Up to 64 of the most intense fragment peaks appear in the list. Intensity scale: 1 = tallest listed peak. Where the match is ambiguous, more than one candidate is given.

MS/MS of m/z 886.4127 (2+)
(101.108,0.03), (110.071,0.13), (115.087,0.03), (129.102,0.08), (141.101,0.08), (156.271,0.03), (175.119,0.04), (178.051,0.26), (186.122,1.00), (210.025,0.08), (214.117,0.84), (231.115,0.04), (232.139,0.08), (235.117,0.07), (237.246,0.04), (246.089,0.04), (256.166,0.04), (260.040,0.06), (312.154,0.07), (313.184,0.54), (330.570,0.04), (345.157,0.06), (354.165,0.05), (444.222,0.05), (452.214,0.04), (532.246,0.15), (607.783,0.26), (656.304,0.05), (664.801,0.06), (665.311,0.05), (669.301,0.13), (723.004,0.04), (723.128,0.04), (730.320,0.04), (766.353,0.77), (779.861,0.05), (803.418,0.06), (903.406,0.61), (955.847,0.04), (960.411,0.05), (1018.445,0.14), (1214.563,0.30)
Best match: (+57.02)-GVVMNPVDHPHGGGEGR - fair
Precursor neutral mass: 1770.811 Da
Peak labels:
a2+: 186.12
b2+: 214.12
y8+: 766.35
y9+: 903.41
b3+: 313.18
y12+: 1214.56
y12++: 607.78
y6+: 532.25
y10+: 1018.45
imm H: 110.07
y7+: 669.30
y2+: 232.14
int. HP: 235.12
int. PVD: 312.15
int. VMN: 345.16
y13++: 664.80
b4+: 444.22
y15++: 779.86
y13-NH3++: 656.30
y14++: 730.32
y9++: 452.21
int. VM: 231.12
int. MN: 246.09
y1+: 175.12

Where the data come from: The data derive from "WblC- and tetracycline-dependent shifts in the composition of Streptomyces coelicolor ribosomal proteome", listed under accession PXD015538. Origin (species): Streptomyces coelicolor A3(2). Conditions of this sample: strain: A3(2); material: 70S ribosome fraction; genotype: wblC deletion mutant; treatment: tetracycline; dose: 0.25 µg/ml; time: 2 h. Peptides were generated by digestion with trypsin. Setup: Q Exactive, HCD.